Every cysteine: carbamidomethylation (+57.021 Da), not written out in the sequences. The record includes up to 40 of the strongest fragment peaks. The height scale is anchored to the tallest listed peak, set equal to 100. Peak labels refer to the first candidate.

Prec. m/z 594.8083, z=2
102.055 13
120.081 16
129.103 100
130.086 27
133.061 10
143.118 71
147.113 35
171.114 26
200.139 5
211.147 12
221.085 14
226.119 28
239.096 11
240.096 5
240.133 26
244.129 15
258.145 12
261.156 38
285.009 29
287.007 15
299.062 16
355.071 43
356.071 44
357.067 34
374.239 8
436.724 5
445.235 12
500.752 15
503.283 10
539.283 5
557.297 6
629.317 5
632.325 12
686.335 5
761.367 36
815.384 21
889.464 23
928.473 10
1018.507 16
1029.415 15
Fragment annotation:
  147.113 y1
  261.156 y2
  374.239 y3
  503.283 y4
  632.325 y5
  761.367 y6
  889.464 y7
  445.235 y7^2
  1018.507 y8
  171.114 b2
  557.297 b5
  686.335 b6
  815.384 b7
  928.473 b8
  129.103 y1-H2O
  130.086 y1-NH3
  244.129 y2-NH3
  436.724 y7-NH3^2
  500.752 y8-H2O^2
  539.283 b5-H2O
  143.118 a2
  240.133 internal-EK-H2O
  258.145 internal-EK
  102.055 imm. E
First choice: GLEKEEEINK [99%]
Modifications: none | Molecular formula: C50H85N13O20 | Precursor error: -1.1 ppm | Intensity explained: 64% | Taxon: Clostridioides difficile | Measured neutral mass: 1187.602 Da | Order taken from the database: G1-L2

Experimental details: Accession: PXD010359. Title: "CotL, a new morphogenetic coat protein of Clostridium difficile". organism=Clostridioides difficile 630. The study characterises CotL, a spore coat protein of Clostridioides difficile needed for assembly of the spore coat and exosporium. Shotgun proteomics of purified spores was used to identify spore proteins. Only one run, from strain 630 spores, is deposited here. Conditions of this sample: strain: 630; material: spores; extract: total spore proteins, urea 8 M. The protease here was trypsin. Spectra were recorded on Q Exactive HF using HCD fragmentation.